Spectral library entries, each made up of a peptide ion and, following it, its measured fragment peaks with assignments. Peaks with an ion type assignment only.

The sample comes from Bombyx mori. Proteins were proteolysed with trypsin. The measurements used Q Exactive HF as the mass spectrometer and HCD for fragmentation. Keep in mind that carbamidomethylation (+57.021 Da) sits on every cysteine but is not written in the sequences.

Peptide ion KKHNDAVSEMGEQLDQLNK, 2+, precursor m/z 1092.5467
129.102;636 <y1-H2O+>
130.086;77 <y1-NH3+>
147.113;162 <y1+>
242.150;72 <QL internal>
243.146;74 <y2-H2O+>
244.093;155 <DQ internal>
244.129;131 <y2-NH3+>
252.110;204 <HN internal>
257.198;297 <b2+>
261.156;714 <y2+>
357.177;172 <QLD internal>
367.137;156 <HND internal>
374.240;341 <y3+>
376.246;216 <b3-H2O+>
394.257;218 <b3+>
438.173;133 <HNDA internal>
484.288;147 <y4-H2O+>
485.272;319 <y4-NH3+>
502.299;652 <y4+>
508.300;110 <b4+>
617.326;406 <y5+>
623.327;428 <b5+>
677.339;70 <b6-NH3+>
694.364;244 <b6+>
727.838;204 <b13++>
730.411;247 <y6+>
765.437;100 <a7+>
775.418;91 <b7-H2O+>
776.411;99 <b7-NH3+>
784.382;150 <b14++>
793.432;662 <b7+>
841.448;108 <y7-NH3+>
841.896;254 <b15++>
858.470;205 <y7+>
880.467;129 <b8+>
897.416;97 <b16-NH3++>
905.925;271 <b16++>
953.465;79 <b17-H2O++>
953.959;102 <b17-NH3++>
955.445;71 <y17-H2O++>
955.940;114 <y17-NH3++>
962.466;271 <b17++>
964.446;732 <y17++>
991.497;72 <b9-H2O+>
1009.507;330 <b9+>
1010.977;86 <b18-NH3++>
1019.492;211 <b18++>
1019.986;313 <y18-NH3++>
1028.494;323 <y18++>
1044.535;390 <y9+>
1083.537;394 <prec-H2O++>
1084.033;999 <prec-NH3++>
1140.548;309 <b10+>
1175.576;317 <y10+>
1197.568;109 <b11+>
1304.617;155 <y11+>
1326.610;268 <b12+>
1374.628;84 <y12-NH3+>
1391.648;673 <y12+>
1454.670;203 <b13+>
1490.718;228 <y13+>
1561.754;360 <y14+>
1567.756;180 <b14+>
1665.765;94 <b15-NH3+>
1676.780;190 <y15+>
1682.781;488 <b15+>
1790.826;281 <y16+>
1810.845;155 <b16+>
1923.935;99 <b17+>
1924.929;144 <b17+ isotope>
1927.881;133 <y17+>
Estimated probability: 99%

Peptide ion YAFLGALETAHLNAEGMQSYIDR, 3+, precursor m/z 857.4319
120.081;999 <imm(F)>
129.066;58 <GA internal>
136.076;888 <imm(Y)>
143.118;134 <LG-CO internal>
155.082;63 <TA-H2O internal>
171.113;69 <LG internal>
173.092;47 <TA internal>
175.119;273 <y1+>
200.140;62 <LN-CO internal>
201.124;122 <ID-CO internal>
207.114;228 <a2+>
215.140;85 <LE-CO internal>
216.098;59 <QS internal>
228.135;70 <LN internal>
229.119;53 <ID internal>
233.166;108 <FL-CO internal>
235.108;318 <b2+>
242.151;72 <LGA internal>
243.134;53 <LE internal>
260.108;54 <MQ internal>
261.160;50 <FL internal>
382.177;174 <b3+>
767.360;53 <y13++>
917.925;57 <y16++>
950.943;58 <b18-NH3++>
969.446;106 <y8+>
974.466;106 <y17++>
1009.988;61 <y18++>
1010.486;90 <y18++ isotope>
1029.989;49 <y19-NH3++>
1038.497;453 <y19++>
1095.041;126 <y20++>
1095.542;194 <y20++ isotope>
1098.487;54 <y9+>
1168.573;120 <y21++>
1283.573;167 <y11+>
1396.657;128 <y12+>
1533.717;77 <y13+>
Estimated probability: 99%

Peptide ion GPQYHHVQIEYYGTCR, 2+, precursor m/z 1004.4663
127.087;121 <a2+>
133.043;30 <imm(C(cam))>
136.076;72 <imm(Y)>
155.082;80 <b2+>
158.093;36 <y1-NH3+>
175.119;200 <y1+>
209.140;62 <HV-CO internal>
226.119;118 <PQ internal>
237.135;81 <HV internal>
265.130;74 <b3-H2O+>
275.126;122 <HH internal>
283.141;147 <b3+>
301.131;77 <YH internal>
318.124;58 <y2-NH3+>
335.151;33 <y2+>
389.183;64 <PQY internal>
418.210;77 <a4+>
438.190;52 <YHH internal>
446.206;77 <b4+>
476.192;30 <y4-NH3+>
493.220;110 <y4+>
555.269;266 <a5+>
565.253;41 <b5-H2O+>
583.264;374 <b5+>
639.255;33 <y5-NH3+>
656.282;96 <y5+>
692.328;223 <a6+>
702.312;46 <b6-H2O+>
713.335;148 <y11++>
720.323;327 <b6+>
781.864;194 <y12++>
791.397;121 <a7+>
819.384;178 <b7+>
863.396;107 <y13++>
918.914;55 <y14-NH3++>
947.450;128 <b8+>
975.950;61 <y15++>
995.458;162 <prec-H2O++>
995.956;239 <prec-NH3++>
1060.537;86 <b9+>
1061.471;227 <y8+>
1171.522;86 <y9-H2O+>
1172.513;120 <y9-NH3+>
1189.535;726 <y9+>
1288.602;802 <y10+>
1352.643;66 <b11+>
1408.635;57 <y11-NH3+>
1425.661;999 <y11+>
1515.699;44 <b12+>
1562.720;284 <y12+>
1725.785;98 <y13+>
1853.843;36 <y14+>
Estimated probability: 99%

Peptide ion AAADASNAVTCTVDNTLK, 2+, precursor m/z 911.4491
129.103;192 <y1-H2O+>
130.087;81 <y1-NH3+>
133.043;52 <imm(C(cam))>
141.066;35 <AS-H2O internal>
143.082;269 <b2+>
147.113;164 <y1+>
159.077;60 <AS internal>
187.072;92 <AD internal>
201.124;174 <VT internal>
214.119;99 <b3+>
258.109;180 <AAD internal>
260.198;69 <y2+>
273.120;67 <ASN internal>
301.152;35 <a4+>
311.136;41 <b4-H2O+>
329.147;266 <b4+>
344.158;55 <ASNA internal>
361.246;63 <y3+>
372.189;74 <a5+>
382.172;36 <b5-H2O+>
400.184;131 <b5+>
469.206;59 <b6-H2O+>
475.289;167 <y4+>
487.216;68 <b6+>
583.247;45 <b7-H2O+>
584.229;73 <b7-NH3+>
590.316;223 <y5+>
601.259;82 <b7+>
654.286;53 <b8-H2O+>
655.268;102 <b8-NH3+>
672.296;219 <b8+>
689.385;98 <y6+>
753.356;35 <b9-H2O+>
754.340;70 <b9-NH3+>
771.365;181 <b9+>
790.434;155 <y7+>
840.405;52 <y16++>
872.414;57 <b10+>
902.436;141 <prec-H2O++>
902.931;212 <prec-NH3++>
933.441;33 <y8-NH3+>
950.465;264 <y8+>
1033.506;49 <y9-H2O+>
1034.492;55 <y9-NH3+>
1051.513;999 <y9+>
1150.581;575 <y10+>
1221.618;305 <y11+>
1232.561;35 <b13+>
1318.646;41 <y12-NH3+>
1335.662;257 <y12+>
1405.671;53 <y13-NH3+>
1422.694;316 <y13+>
1493.732;87 <y14+>
1608.760;38 <y15+>
Estimated probability: 99%